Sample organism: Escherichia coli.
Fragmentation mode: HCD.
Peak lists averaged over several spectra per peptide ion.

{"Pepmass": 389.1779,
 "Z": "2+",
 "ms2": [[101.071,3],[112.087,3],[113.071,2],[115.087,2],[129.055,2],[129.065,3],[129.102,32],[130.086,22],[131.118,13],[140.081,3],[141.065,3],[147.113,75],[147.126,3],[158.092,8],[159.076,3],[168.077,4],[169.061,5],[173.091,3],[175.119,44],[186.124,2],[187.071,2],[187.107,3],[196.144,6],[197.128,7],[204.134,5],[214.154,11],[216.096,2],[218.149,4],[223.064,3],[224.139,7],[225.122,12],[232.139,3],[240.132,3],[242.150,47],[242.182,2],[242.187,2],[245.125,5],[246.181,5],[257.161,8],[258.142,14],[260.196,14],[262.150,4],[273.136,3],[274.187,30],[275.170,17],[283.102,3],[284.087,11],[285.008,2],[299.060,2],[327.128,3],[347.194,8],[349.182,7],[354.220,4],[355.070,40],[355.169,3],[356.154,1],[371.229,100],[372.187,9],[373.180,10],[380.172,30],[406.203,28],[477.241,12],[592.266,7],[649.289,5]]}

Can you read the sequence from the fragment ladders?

The neutral mass is 776.341 Da for the 2+ precursor at m/z 389.1779.

y series, C-terminal residue first, counted from water plus a proton (19.018):
y1 175.119: +156.101 = R
y2 262.150: +87.031 = S
y3 349.182: +87.032 = S
y4 406.203: +57.021 = G
y5 477.241: +71.038 = A
y6 592.266: +115.025 = D
y7 649.289: +57.023 = G
The whole peptide (MH+) lies 128.06 above the last y ion, matching Q

Result: QGDAGSSR, 776.341 Da (calculated).

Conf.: 99%
Assigned peaks: 101.071 -> a1, 112.087 -> immonium R-NH3, 158.092 -> a2, 168.077 -> b2-H2O, 169.061 -> b2-NH3, 175.119 -> y1, 216.096 -> internal AGS, 245.125 -> y2-NH3, 262.150 -> y2, 283.102 -> b3-H2O, 284.087 -> b3-NH3, 349.182 -> y3, 380.172 -> precursor-H2O++, 406.203 -> y4, 477.241 -> y5, 592.266 -> y6, 649.289 -> y7